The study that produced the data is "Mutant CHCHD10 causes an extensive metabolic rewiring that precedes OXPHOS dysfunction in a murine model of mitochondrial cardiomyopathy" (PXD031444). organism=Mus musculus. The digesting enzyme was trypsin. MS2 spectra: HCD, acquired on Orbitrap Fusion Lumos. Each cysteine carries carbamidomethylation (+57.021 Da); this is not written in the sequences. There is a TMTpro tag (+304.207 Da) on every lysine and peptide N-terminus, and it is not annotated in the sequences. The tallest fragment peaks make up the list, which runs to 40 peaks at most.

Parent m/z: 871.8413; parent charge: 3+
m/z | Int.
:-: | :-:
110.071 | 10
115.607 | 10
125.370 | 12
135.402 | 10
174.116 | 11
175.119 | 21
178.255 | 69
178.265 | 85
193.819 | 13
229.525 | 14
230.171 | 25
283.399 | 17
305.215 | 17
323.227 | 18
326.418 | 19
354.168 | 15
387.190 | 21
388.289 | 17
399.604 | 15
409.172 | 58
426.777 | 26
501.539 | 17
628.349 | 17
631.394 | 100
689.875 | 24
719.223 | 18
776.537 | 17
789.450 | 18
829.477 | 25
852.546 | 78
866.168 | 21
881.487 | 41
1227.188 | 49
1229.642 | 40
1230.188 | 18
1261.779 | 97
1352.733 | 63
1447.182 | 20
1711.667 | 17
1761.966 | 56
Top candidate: KDPSSNDPLTETIRK, probability 60%
Measured neutral mass: 2612.502 Da
Annotated peaks: 305.215 cleaved tag, 426.777 b2++, 631.394 y8++, 789.450 y11++, 852.546 b2, 866.168 p-NH3+++, 881.487 y13++, 1261.779 y8, 1352.733 b7, 1761.966 y13